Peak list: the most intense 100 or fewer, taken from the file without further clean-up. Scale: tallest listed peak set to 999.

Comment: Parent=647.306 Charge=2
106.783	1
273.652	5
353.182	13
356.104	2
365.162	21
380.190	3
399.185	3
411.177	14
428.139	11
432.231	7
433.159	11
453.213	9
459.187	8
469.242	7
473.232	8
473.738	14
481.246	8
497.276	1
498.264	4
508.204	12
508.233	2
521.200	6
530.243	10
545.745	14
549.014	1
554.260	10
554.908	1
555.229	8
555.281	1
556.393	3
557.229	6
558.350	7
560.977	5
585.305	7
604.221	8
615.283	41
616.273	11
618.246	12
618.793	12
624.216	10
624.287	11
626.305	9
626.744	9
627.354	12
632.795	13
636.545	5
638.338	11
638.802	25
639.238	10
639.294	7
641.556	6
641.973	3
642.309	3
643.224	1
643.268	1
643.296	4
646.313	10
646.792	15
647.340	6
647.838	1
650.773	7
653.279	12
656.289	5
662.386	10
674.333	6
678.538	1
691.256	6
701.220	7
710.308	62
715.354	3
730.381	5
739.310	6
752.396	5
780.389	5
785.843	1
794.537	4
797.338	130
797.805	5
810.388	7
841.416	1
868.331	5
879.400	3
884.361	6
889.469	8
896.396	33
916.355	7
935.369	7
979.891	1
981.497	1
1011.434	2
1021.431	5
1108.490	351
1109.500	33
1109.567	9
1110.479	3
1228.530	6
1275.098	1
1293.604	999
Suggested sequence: GKPDVSGAEYDR, 0.99
Elemental formula: C54H84N16O21 | Calculated mass: 1292.5997 Da | Share of listed intensity explained: 75% | Protein match: Sorting nexin MVP1 (MVP1, P40959) | Position in protein: 423-434 | Species: Saccharomyces cerevisiae | Precursor neutral mass: 1292.597 Da | Order not fixed by the main ion series: A8-E9, Y10-R12
Peaks accounted for:
380.190 b4-H2O
399.185 int. PDVS
453.213 y3
497.276 b5
545.745 y10-H2O++
618.793 y11++
624.287 b7-NH3
638.802 precursor-NH3++
653.279 y5
710.308 y6
797.338 y7
841.416 b9
896.396 y8
1011.434 y9
1108.490 y10
1109.500 y10 isotope
1293.604 precursor

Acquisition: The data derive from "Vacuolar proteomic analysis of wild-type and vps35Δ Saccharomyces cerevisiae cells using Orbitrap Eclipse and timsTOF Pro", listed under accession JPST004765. Species: Saccharomyces cerevisiae. Conditions of this sample: strain: BY4741; material: isolated vacuoles; genotype: wild type; time: stationary phase. The enzyme used for digestion was trypsin.